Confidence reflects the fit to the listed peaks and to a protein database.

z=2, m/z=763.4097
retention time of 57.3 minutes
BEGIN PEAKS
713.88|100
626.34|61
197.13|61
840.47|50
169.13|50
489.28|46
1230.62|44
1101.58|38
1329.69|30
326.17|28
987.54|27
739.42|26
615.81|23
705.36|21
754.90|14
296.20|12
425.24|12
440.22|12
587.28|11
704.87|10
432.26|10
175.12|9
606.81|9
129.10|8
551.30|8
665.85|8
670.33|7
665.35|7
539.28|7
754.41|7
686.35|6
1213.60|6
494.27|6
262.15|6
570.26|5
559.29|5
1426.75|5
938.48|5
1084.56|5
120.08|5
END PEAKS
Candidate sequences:
* VPVENFTIHGGLSR | very strong
Modified residues: none
Chemical formula: C68H108N20O20
Calculated monoisotopic mass: 1524.8049 Da
Precursor mass error: -0.0 ppm
Matched intensity: 95%
Bond coverage: 12 of 13
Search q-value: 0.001
Protein: 2-oxoglutarate dehydrogenase complex component E1 (Ogdh, Q60597)
Measured neutral mass: 1524.805 Da
Termini: one end was not made by the enzyme
Stretches of unproven order: G11-L12
Fragment assignments:
BEGIN PEAKS
713.88|100 "y13++"
626.34|61 "y6"
197.13|61 "b2"
840.47|50 "y8"
169.13|50 "a2"
489.28|46 "y5"
1230.62|44 "y11"
1101.58|38 "y10"
1329.69|30 "y12"
326.17|28 "int(PVE)"
987.54|27 "y9"
739.42|26 "y7"
615.81|23 "y11++"
705.36|21 "y13-NH3++"
754.90|14 "parent-NH3++"
296.20|12 "b3"
425.24|12 "b4"
440.22|12 "int(PVEN)"
587.28|11 "int(PVENF)"
704.87|10 "y13-H2O++"
432.26|10 "y4"
175.12|9 "y1"
606.81|9 "y11-H2O++"
129.10|8 "?"
551.30|8 "y10++"
665.85|8 "?"
670.33|7 "?"
665.35|7 "y12++"
539.28|7 "b5"
754.41|7 "parent-H2O++"
686.35|6 "b6"
1213.60|6 "y11-NH3"
494.27|6 "y9++"
262.15|6 "y2"
570.26|5 "?"
559.29|5 "?"
1426.75|5 "y13"
938.48|5 "?"
1084.56|5 "y10-NH3"
120.08|5 "Imm-F"
END PEAKS

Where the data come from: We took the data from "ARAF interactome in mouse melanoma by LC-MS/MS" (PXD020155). The sample originates from Mus musculus. The sample: strain: NRAS-mutated mouse melanoma cells; material: cultured melanoma cells; medium: HAM F-12 with 10% fetal bovine serum; extract: anti-ARAF immunoprecipitation, on-bead tryptic digest. Digestion enzyme: trypsin. Measured on Q Exactive HF-X (HCD).